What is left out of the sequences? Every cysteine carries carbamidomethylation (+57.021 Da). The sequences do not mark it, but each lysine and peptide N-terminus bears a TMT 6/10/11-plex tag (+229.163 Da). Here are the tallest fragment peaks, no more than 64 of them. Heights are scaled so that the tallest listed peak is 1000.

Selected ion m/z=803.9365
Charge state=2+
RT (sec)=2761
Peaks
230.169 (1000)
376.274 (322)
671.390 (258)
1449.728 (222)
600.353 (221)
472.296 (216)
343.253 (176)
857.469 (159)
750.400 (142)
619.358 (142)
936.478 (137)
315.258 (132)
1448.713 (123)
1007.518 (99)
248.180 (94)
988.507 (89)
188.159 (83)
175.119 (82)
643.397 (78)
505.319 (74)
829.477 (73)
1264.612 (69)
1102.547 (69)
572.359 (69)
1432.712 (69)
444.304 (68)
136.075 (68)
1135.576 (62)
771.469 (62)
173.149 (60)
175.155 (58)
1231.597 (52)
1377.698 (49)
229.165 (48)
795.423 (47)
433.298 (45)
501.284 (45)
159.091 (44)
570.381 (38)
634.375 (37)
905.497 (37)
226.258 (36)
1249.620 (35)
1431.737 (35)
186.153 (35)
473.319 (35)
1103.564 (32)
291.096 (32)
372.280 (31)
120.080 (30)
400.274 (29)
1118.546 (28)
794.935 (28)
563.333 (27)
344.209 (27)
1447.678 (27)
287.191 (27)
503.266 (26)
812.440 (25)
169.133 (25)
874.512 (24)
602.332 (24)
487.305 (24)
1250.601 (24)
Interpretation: LEQAWMNEK
Assignment confidence: 99%
Monoisotopic mass: 1605.8591 Da
Precursor error: -0.4 ppm
Bonds covered: 8 of 8
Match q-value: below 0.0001
Protein match: DNA replication complex GINS protein SLD5 (GINS4, Q9BRT9)
Neutral mass: 1605.858 Da
Assigned peaks: 376.274 (y1 +K), 505.319 (y2 +E), 619.358 (y3 +N), 750.400 (y4 +M), 936.478 (y5 +W), 1007.518 (y6 +A), 1135.576 (y7 +Q), 1264.612 (y8 +E), 343.253 (b1 +L), 472.296 (b2 +E), 600.353 (b3 +Q), 671.390 (b4 +A), 857.469 (b5 +W), 988.507 (b6 +M), 1102.547 (b7 +N), 1231.597 (b8 +E), 487.305 (y2-H2O), 602.332 (y3-NH3), 1118.546 (y7-NH3), 315.258 (a1), 444.304 (a2), 572.359 (a3), 643.397 (a4), 829.477 (a5), 794.935 (precursor-H2O^2), 795.423 (precursor-NH3^2), 159.091 (immonium W), 230.169 (intact tag)

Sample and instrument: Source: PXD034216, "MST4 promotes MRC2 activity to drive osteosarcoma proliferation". The analysed material came from Homo sapiens. Experimental condition: strain: SaOS-2; material: osteosarcoma cells; tmt mix: MST4 overexpression and empty vector control, three replicates each. Proteins were proteolysed with trypsin. Note that the data were acquired on Orbitrap Fusion with HCD fragmentation.